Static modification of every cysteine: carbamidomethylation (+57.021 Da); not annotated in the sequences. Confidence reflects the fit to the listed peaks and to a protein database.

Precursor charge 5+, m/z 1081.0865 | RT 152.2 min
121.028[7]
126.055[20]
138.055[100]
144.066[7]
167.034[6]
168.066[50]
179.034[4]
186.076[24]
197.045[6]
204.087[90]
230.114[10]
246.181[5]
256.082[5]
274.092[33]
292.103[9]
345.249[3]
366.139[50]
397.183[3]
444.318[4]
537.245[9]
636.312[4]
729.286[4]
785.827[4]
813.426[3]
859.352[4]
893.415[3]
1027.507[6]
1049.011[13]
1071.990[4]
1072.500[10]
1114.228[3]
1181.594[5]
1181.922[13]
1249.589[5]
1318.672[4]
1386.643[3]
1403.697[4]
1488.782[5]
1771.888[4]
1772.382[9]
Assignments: -
Potential peptides: unknown

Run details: Sampled organism(s): Homo sapiens. Experimental condition: material: intervertebral disc; extract: 4M guanidine hydrochloride extract, tryptic peptides; fraction: high pH reversed-phase fraction 2. Digestion was done with trypsin. Recorded with HCD fragmentation (instrument: Orbitrap Fusion Lumos).